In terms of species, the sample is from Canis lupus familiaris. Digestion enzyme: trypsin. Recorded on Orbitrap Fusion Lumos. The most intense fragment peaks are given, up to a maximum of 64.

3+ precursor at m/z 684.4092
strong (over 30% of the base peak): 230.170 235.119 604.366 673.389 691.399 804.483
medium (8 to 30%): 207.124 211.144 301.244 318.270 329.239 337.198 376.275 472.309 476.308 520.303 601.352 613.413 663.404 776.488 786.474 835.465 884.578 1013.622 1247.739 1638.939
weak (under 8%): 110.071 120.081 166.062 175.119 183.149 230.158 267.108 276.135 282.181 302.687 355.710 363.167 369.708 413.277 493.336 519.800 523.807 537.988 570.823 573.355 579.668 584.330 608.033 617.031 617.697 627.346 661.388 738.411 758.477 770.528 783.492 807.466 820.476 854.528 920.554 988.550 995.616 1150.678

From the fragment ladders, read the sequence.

The precursor appears at m/z 684.4092 with charge 3+; its neutral mass is 2050.206 Da.

With water plus a proton (19.018) as the starting point, the y ladder from the C-terminus reads:
y ion 413.277: +394.259 = a gap, not read here
y ion 770.528: +357.251 = K(+229.16)
y ion 884.578: +114.050 = N
y ion 1013.622: +129.044 = E
y ion 1150.678: +137.056 = H
y ion 1247.739: +97.061 = P
Difference between MH+ and the last y ion: 803.47 = a gap, not read here

Take a proton (1.007) as the start and read the b series from the N-terminus:
b1 329.239: +328.232 = V with the terminal +229.16
b2 476.308: +147.069 = F
b3 604.366: +128.058 = Q
b4 691.399: +87.033 = S
b5 804.483: +113.084 = L/I
b ion 1638.939: +834.456 = a gap, not read here
From the final b ion to the whole peptide (MH+ minus water): 394.26 = a gap, not read here

Reading, N- to C-terminus: [+229.1629]-VFQSLPHENK[+229.1629][394.259 Da] (unresolved stretches are given as masses). Mass does not tell L from I, so L stands for either.

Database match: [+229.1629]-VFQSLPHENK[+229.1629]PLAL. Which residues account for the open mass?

394.259: PLAL, 394.258 by calculation
The whole peptide comes to 2050.198 Da, against 2050.206 measured.

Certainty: 0.99
Peaks accounted for: 110.07 -> H immonium, 120.08 -> F immonium, 183.15 -> internal LP-CO, 207.12 -> internal PH-CO, 211.14 -> internal LP, 230.17 -> tag ion, 235.12 -> internal PH, 267.11 -> internal HE, 276.14 -> internal FQ, 282.18 -> internal PLA, 301.24 -> a1, 329.24 -> b1, 363.17 -> internal FQS, 413.28 -> y4, 472.31 -> internal NK[+229.1629], 476.31 -> b2, 519.80 -> b7(2+), 601.35 -> internal ENK[+229.1629], 604.37 -> b3, 663.40 -> a4, 673.39 -> b4-H2O, 691.40 -> b4, 738.41 -> internal HENK[+229.1629], 770.53 -> y5, 776.49 -> a5, 786.47 -> b5-H2O, 804.48 -> b5, 835.47 -> internal PHENK[+229.1629], 884.58 -> y6, 995.62 -> y7-H2O, 1013.62 -> y7, 1150.68 -> y8, 1247.74 -> y9, 1638.94 -> b10